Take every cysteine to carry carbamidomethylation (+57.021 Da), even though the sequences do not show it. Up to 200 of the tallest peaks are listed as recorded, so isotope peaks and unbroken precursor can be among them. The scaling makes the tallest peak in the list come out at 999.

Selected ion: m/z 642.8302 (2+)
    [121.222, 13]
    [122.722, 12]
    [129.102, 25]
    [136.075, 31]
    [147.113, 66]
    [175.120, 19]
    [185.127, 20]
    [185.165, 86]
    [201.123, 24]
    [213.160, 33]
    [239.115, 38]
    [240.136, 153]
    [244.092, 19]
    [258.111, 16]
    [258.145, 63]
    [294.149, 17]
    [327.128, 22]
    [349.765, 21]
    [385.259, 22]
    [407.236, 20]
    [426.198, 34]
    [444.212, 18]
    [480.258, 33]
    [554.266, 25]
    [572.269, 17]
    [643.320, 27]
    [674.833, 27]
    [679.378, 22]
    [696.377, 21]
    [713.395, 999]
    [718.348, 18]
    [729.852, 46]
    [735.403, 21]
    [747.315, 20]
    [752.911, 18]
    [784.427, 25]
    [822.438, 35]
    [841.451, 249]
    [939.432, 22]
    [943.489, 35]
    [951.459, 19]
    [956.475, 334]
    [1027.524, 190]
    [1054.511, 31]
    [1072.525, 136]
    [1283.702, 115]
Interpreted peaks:
* 175.120 = y1+
* 385.259 = y3+
* 713.395 = y7+
* 784.427 = y8+
* 841.451 = y9+
* 956.475 = y10+
* 1027.524 = y11+
* 258.145 = b3+
* 444.212 = b5+
* 572.269 = b7+
* 696.377 = y7-NH3+
* 240.136 = b3-H2O+
* 426.198 = b5-H2O+
* 554.266 = b7-H2O+
* 201.123 = internal SL
* 244.092 = internal ADG
Match: GSLADGAPGSSPLR (prob. 0.99)
Chemical formula: C53H89N17O20
Mass error: -0.9 ppm
Bond coverage: 7 of 13
Protein: Probable malonyl-CoA-acyl carrier protein transacylase, mitochondrial (LOC113500975, A0A7E5WAP3)
Protein positions: 23-36
Species: Trichoplusia ni
Measured neutral mass: 1283.646 Da

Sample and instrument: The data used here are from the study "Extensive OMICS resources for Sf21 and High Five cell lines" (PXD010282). The study covers Spodoptera frugiperda and Trichoplusia ni. The sample: strain: High Five; material: cells; extract: tryptic peptides, high pH reversed-phase prefractionated; method: MaxQuant Andromeda peak list, HCD FTMS. The proteins underwent trypsin digestion. The peak lists were processed by MaxQuant, which moves fragments of known charge to their 1+ m/z.